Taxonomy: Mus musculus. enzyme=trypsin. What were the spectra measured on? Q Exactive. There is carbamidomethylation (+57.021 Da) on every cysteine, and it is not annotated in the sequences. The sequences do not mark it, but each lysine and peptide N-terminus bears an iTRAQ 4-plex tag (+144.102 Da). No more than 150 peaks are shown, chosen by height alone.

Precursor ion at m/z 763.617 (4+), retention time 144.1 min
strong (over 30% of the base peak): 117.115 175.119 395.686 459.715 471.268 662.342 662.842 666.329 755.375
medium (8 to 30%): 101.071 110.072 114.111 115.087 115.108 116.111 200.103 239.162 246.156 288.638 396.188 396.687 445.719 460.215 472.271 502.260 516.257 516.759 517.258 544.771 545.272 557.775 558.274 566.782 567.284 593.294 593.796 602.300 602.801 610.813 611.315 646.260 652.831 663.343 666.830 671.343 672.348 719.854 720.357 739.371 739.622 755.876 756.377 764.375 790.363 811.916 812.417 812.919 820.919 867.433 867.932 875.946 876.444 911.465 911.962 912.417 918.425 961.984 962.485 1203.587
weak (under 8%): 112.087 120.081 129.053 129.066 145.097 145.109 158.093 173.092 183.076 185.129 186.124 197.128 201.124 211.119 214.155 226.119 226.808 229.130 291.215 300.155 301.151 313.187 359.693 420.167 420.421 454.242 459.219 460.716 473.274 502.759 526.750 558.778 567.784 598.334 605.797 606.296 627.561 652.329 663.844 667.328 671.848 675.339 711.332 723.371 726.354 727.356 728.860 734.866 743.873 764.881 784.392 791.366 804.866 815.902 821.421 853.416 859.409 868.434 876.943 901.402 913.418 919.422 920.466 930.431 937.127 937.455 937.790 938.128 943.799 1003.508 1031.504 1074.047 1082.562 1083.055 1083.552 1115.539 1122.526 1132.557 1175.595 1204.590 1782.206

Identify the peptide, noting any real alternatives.
1. CDRVDQLTAQLADLAARGEGES(+79.97)PQAR: high, 99%

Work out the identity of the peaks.
101.071 immonium Q; 112.087 immonium R-NH3; 114.111 tag reporter; 115.108 tag reporter; 116.111 tag reporter; 117.115 tag reporter; 145.097 int(TA-CO); 145.109 cleaved tag; 158.093 y1-NH3; 173.092 int(TA); 175.119 y1; 185.129 int(LA); 200.103 int(AQ); 226.119 int(PQ); 229.130 y2-NH3; 246.156 y2; 288.638 b3^2; 300.155 int(LAD); 301.151 int(TAQ); 313.187 int(AQL); 395.686 b5^2; 396.188 b5^2+i; 396.687 b5^2+2i; 420.167 b2; 454.242 y4-NH3; 459.715 b6^2; 460.215 b6^2+i; 460.716 b6^2+2i; 471.268 y4; 472.271 y4+i; 473.274 y4+2i; 516.257 b7^2; 516.759 b7^2+i; 517.258 b7^2+2i; 557.775 b8-H2O^2; 558.274 b8-H2O^2+i; 558.778 b8-H2O^2+2i; 566.782 b8^2; 567.284 b8^2+i; 567.784 b8^2+2i; 593.294 b9-H2O^2; 593.796 b9-H2O^2+i; 602.300 b9^2; 602.801 b9^2+i; 605.797 y12-H3PO4^2; 606.296 y12-H3PO4^2+i; 662.342 y13-H3PO4^2; 662.842 y13-H3PO4^2+i; 663.343 y13-H3PO4^2+2i; 663.844 y13-H3PO4^2+3i; 666.329 b10^2; 666.830 b10^2+i; 667.328 b10^2+2i; 675.339 b4; 711.332 y13^2; 719.854 y14-H3PO4^2; 720.357 y14-H3PO4^2+i; 726.354 y7-H3PO4; 727.356 y7-H3PO4+i; 755.375 y15-H3PO4^2; 755.876 y15-H3PO4^2+i; 756.377 y15-H3PO4^2+2i; 790.363 b5; 791.366 b5+i; 811.916 y16-H3PO4^2; 812.417 y16-H3PO4^2+i; 812.919 y16-H3PO4^2+2i; 815.902 b13^2; 875.946 y17-H3PO4^2; 876.444 y17-H3PO4^2+i; 876.943 y17-H3PO4^2+2i; 901.402 b6-NH3; 911.465 y18-H3PO4^2; 911.962 y18-H3PO4^2+i; 912.417 y9-H3PO4; 913.418 y9-H3PO4+i; 918.425 b6; 919.422 b6+i; 961.984 y19-H3PO4^2; 962.485 y19-H3PO4^2+i; 1003.508 a7; 1031.504 b7; 1082.562 y21-H3PO4^2; 1083.055 y21-H3PO4^2+i; 1083.552 y21-H3PO4^2+2i; 1115.539 b8-NH3; 1132.557 b8; 1175.595 a9; 1203.587 b9; 1204.590 b9+i

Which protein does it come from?
Vinculin (Vcl, Q64727), residues 545 to 570.